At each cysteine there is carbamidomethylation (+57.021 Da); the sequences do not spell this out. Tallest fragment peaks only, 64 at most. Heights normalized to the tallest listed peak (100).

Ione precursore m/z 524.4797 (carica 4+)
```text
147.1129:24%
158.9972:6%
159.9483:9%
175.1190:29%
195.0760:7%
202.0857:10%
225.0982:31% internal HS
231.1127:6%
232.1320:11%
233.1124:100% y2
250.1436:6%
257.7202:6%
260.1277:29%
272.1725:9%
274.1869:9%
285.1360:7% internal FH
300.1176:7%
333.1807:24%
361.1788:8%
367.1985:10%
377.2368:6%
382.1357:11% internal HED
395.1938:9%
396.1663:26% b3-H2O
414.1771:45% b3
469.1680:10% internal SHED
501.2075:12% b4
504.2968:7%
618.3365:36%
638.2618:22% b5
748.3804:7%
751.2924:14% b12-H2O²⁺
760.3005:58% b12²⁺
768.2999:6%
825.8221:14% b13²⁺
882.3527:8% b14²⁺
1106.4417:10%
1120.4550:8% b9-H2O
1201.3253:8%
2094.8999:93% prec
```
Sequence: EFHSHEFHSHEDMLVVD (very likely)
Mods: none
Chemical formula: C92H127N25O30S
Monoisotopic mass: 2093.8901 Da
Matched intensity: 61%
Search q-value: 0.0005
Protein: Osteopontin (SPP1, P10451)
Precursor neutral mass: 2093.890 Da
Termini: one end was not made by the enzyme
Residues the ladder does not order: E1-H3, E6-D12, V16-D17

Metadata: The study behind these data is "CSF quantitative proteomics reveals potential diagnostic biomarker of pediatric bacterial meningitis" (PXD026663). Organism of origin: Homo sapiens. Sample conditions: material: cerebrospinal fluid. Proteolysis: trypsin. The spectra were recorded on Q Exactive. Peaks come from MaxQuant's processed lists, in which most multiply charged fragments are given as 1+.